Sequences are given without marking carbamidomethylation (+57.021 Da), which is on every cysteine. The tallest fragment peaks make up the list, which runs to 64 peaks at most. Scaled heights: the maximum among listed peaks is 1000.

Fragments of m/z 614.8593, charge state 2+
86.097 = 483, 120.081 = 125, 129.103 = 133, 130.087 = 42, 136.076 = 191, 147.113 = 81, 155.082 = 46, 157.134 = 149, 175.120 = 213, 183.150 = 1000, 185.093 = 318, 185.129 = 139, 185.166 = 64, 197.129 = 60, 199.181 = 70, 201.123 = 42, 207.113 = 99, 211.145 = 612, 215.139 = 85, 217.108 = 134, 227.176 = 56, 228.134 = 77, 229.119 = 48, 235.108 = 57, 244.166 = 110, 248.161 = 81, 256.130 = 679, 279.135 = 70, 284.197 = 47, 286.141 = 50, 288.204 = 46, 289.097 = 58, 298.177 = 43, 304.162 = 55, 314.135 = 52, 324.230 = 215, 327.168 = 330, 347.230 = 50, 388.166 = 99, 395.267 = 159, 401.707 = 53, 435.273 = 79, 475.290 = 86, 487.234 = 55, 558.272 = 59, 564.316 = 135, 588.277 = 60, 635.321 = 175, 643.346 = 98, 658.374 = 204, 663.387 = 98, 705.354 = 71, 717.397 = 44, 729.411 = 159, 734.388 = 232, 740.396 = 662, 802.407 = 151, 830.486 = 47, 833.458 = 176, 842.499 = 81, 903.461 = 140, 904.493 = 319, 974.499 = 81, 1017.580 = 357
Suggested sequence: LATTLAPCILR
Assignment confidence: 0.85
Molecular formula: C54H97N15O15S
Monoisotopic mass: 1227.7009 Da
Precursor mass error: +2.5 ppm
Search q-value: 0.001
Protein match: Rho-GTPase-activating protein 8 (SMACR_06590, A0A8S9A0T3)
Observed mass: 1227.704 Da
Residues the ladder does not order: L1-A2, P7-I9
Assignments:
m/z 175.120: y1
m/z 288.204: y2
m/z 658.374: y5
m/z 729.411: y6
m/z 842.499: y7
m/z 185.129: b2
m/z 157.134: a2
m/z 86.097: L/I immonium

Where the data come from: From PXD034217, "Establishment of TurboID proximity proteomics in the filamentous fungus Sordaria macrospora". Origin (species): Sordaria macrospora. Experimental condition: material: mycelium; medium: Sordaria Westergaard's medium with 50 nM biotin and 40 mg/L arginine; time: 4 days growth; treatment: biotin boost 10 µM, 30 min; extract: biotin affinity purification (Strep-Tactin). Proteins were cut into peptides with trypsin. MS/MS acquired on Q Exactive HF. The software merged each recognised isotope cluster into one peak at charge 1.